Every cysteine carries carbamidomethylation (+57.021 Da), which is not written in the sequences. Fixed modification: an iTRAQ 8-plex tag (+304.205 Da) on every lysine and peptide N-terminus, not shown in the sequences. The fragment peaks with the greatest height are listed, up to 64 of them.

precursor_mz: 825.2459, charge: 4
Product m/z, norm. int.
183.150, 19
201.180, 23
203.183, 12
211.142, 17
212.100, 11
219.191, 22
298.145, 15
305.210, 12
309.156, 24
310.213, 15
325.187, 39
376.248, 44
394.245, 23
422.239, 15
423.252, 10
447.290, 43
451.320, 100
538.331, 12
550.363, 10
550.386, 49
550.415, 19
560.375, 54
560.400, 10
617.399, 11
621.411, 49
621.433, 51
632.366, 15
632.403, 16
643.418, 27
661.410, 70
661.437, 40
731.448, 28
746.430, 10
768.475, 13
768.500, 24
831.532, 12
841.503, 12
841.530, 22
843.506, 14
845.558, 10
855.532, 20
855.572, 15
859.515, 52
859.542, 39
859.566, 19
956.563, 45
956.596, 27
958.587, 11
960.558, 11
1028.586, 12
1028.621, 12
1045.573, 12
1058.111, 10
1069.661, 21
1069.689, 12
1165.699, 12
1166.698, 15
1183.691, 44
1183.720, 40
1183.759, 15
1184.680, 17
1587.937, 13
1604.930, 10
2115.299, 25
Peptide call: AALTPTPLNPPNLPLVLNSITSFAVK as its M+1 isotope (0.65) / AALTPTPLNPPNLPLVLN[+0.9840]SITSFAVK (0.15)
A deamidated peptide is hard to tell from a heavier isotope of the unmodified one.
Protein: Tyrosinase copper-binding domain-containing protein (Ahy_B03g063277, A0A444ZWV1)
Location: 433-458
Organism: Arachis hypogaea
Observed mass: 3296.954 Da (M+1 peak)
Annotated peaks, taking the likeliest candidate: 183.150: int(PL-CO), 211.142: int(PL), 309.156: int(NPP), 310.213: int(PLV), 325.187: int(PLN), 376.248: b1, 422.239: int(PLNP), 447.290: b2, 451.320: y1, 550.386: y2, 560.375: b3, 621.433: y3, 643.418: b4-H2O, 661.410: b4, 768.500: y4, 841.503: b6-H2O, 855.532: y5, 859.515: b6, 956.563: b7, 1069.661: b8, 1165.699: b9-H2O, 1166.698: b9-H2O isotope, 1183.691: b9, 1604.930: b13

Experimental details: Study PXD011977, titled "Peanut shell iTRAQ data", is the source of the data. This one is from Arachis hypogaea. Experimental condition: run type: fraction series; material: shell; extract: high-pH reversed-phase peptide fraction; itraq channels: mixed treatment conditions. Proteins were cut into peptides with trypsin. The instrument in this experiment was TripleTOF 5600.